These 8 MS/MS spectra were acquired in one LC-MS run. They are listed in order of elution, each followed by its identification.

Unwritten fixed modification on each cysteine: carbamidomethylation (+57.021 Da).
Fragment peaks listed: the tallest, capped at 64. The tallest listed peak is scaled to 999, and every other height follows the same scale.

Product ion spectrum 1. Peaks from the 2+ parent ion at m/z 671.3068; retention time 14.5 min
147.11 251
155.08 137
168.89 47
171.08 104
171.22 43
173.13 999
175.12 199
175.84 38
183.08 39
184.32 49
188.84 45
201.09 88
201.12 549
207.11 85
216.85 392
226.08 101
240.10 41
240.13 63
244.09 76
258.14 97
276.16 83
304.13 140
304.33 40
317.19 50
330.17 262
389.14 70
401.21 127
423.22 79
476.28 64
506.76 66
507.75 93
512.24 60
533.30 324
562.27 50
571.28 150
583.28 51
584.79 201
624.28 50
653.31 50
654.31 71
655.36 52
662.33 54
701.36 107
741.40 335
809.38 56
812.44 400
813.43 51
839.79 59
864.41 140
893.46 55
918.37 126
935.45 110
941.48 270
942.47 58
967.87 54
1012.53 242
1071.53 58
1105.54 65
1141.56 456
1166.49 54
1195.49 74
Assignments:
147.11  y1 +K
701.36  y6
864.41  y7 +Y
935.45  y8 +A
244.09  b2 +EN
1195.49  b10
258.14  y2-H2O
226.08  b2-H2O
389.14  b3-H2O
Proposed peptide: ENYAYGDRPEK 90%
Molecular formula: C58H84N16O21
Monoisotopic mass: 1340.5997 Da
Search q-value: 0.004
Species: Bos taurus

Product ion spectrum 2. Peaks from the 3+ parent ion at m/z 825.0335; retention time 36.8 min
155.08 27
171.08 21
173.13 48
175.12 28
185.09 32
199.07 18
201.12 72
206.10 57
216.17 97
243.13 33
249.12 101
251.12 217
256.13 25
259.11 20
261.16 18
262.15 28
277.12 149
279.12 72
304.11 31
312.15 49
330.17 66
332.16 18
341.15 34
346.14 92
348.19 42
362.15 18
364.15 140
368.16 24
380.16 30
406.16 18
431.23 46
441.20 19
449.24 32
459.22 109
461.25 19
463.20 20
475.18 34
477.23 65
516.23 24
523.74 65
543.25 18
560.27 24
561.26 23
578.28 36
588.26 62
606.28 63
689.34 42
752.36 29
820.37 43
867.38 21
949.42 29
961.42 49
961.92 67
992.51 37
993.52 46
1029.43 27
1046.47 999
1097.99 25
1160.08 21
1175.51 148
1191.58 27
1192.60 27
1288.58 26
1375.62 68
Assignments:
261.16  y2 +NK
348.19  y3 +S
477.23  y4 +E
752.36  y6 +FQ
867.38  y7 +D
961.42  y16 2+
1097.99  y19 2+ +TTA
279.12  b2 +MF
380.16  b3 +T
459.22  y4-H2O
588.26  y5-NH3
362.15  b3-H2O
463.20  b4-H2O
251.12  a2
961.92  y16 2+ isotope
Proposed peptide: MFTTAPDQVDKENEDFQESNK 90%
Molecular formula: C104H157N27O41S
Monoisotopic mass: 2472.0751 Da
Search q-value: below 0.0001
Species: Bos taurus

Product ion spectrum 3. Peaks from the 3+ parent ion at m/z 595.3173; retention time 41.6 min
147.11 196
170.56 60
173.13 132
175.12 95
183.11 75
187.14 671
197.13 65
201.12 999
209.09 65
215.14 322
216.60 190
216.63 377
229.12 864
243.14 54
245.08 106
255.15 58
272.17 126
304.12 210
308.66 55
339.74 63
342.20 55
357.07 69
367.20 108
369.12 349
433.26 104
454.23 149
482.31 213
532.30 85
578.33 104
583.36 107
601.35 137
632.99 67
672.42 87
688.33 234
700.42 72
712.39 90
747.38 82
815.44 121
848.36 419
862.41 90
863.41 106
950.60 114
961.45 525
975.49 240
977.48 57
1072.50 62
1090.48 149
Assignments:
175.12  y1 +R
272.17  y2 +P
482.31  y4 +PL
583.36  y5 +T
712.39  y6 +E
433.26  b3 +RLY
601.35  b5 +PA
700.42  b6 +V
815.44  b7 +D
255.15  y2-NH3
342.20  b6-NH3 2+
672.42  a6
Proposed peptide: RLYPAVDEQETPLPR 90%
Molecular formula: C79H126N22O25
Monoisotopic mass: 1782.9264 Da
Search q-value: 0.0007
Species: Bos taurus
Looks chimeric with: VELCSFSGYK (2+, m/z 595.28): y1 147.11, b2 229.12, y3 367.20, y4 454.23, y6 688.33, y7 848.36, y8 961.45

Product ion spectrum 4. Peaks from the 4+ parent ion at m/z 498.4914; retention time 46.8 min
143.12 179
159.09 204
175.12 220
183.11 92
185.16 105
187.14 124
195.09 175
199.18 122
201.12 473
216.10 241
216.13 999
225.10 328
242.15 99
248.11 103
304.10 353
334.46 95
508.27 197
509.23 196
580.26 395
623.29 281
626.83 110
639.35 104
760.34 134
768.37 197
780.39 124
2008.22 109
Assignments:
175.12  y1 +R
508.27  y3 +FW
623.29  y4 +D
760.34  y5 +H
195.09  b2 +HG
509.23  b5 +AWG
580.26  b6 +A
248.11  b3-H2O
159.09  immonium W
Proposed peptide: HGAWGAVSHSQLHDFWR 90%
Molecular formula: C91H123N29O23
Monoisotopic mass: 1989.9347 Da
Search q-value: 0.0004
Species: Bos taurus

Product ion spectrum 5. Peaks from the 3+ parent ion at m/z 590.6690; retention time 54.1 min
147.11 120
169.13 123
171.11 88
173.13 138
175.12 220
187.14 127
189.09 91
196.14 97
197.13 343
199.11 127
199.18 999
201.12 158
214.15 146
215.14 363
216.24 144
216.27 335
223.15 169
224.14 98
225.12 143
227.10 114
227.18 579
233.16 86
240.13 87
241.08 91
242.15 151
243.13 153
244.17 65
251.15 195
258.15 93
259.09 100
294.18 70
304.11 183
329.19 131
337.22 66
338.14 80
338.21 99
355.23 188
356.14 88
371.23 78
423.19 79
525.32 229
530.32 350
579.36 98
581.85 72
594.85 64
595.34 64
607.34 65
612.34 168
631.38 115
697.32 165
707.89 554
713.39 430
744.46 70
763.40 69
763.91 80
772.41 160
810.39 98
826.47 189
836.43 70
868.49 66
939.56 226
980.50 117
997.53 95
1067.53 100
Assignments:
175.12  y1 +R
579.36  y5
530.32  y10 2+
594.85  y11 2+ +E
707.89  y13 2+ +PE
772.41  y14 2+ +E
227.18  b2 +LL
763.40  y14-H2O 2+
338.21  b3-H2O
199.18  a2
338.14  EPE-H2O internal
356.14  EPE internal
595.34  y11 2+ isotope
763.91  y14-H2O 2+ isotope
Proposed peptide: LLEPEEPGLGRPPLPR 90%
Molecular formula: C80H132N22O23
Monoisotopic mass: 1768.9836 Da
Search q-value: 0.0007
Species: Bos taurus
Looks chimeric with: QLLLTSPVPGR (2+, m/z 590.86): b2 242.15, y3 329.19, b3 355.23, y5 525.32, y6 612.34, y7 713.39, y8 826.47, y9 939.56

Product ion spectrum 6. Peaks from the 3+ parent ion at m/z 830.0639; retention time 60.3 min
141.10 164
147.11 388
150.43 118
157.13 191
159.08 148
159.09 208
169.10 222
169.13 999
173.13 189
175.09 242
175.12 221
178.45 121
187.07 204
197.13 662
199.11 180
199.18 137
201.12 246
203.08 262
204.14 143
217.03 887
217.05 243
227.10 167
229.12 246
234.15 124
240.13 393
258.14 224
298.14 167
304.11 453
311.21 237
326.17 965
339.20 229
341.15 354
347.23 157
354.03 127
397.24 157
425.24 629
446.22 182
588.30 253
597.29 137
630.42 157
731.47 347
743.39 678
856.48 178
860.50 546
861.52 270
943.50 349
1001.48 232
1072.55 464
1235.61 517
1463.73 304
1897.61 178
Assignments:
147.11  y1 +K
234.15  y2 +S
347.23  y3 +L
630.42  y6 +VAI
731.47  y7 +T
860.50  y8 +E
203.08  b2 +MA
175.09  a2
Proposed peptide: MAEGLEHTDEEEGTVETVAILSK 90%
Molecular formula: C104H170N26O42S
Monoisotopic mass: 2487.1687 Da
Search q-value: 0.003
Species: Bos taurus

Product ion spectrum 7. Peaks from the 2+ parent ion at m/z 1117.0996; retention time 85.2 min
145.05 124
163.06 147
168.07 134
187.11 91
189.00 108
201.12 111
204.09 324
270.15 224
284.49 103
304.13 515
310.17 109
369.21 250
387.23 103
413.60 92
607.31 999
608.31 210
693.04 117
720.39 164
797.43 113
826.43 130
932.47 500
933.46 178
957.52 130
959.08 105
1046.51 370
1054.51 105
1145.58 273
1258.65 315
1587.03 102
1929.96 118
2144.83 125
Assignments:
310.17  y2 +YK
607.31  y5 +PEA
720.39  y6 +I
932.47  y8 +PD
1046.51  y9 +N
1145.58  y10 +V
1258.65  y11 +I
201.12  b2 +SL
387.23  b4 +SV
270.15  b3-H2O
369.21  b4-H2O
957.52  b10-H2O
187.11  SV internal
Proposed peptide: SLSVLSSSTIIVNPDIPEAYK 90%
Molecular formula: C100H165N23O34
Monoisotopic mass: 2232.1889 Da
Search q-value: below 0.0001
Species: Bos taurus

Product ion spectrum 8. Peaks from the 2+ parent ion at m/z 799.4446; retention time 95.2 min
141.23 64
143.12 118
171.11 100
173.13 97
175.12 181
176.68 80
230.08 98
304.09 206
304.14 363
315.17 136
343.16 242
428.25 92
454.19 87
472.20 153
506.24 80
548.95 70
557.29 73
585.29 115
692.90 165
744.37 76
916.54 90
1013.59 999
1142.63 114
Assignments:
175.12  y1 +R
916.54  y8
1013.59  y9 +P
1142.63  y10 +E
171.11  b2 +LG
343.16  b4 +GD
585.29  b6 +LE
143.12  a2
315.17  a4
557.29  a6
230.08  GGD internal
Proposed peptide: LGGDLEPSLSLLLDR 90%
Molecular formula: C70H120N18O24
Monoisotopic mass: 1596.8723 Da
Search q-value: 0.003
Species: Bos taurus

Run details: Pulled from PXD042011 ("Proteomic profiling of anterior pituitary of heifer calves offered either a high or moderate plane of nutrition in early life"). Sample origin: Bos taurus. Proteolytic enzyme: trypsin. Mass spectrometer: Q Exactive HF. Fragmentation method: HCD.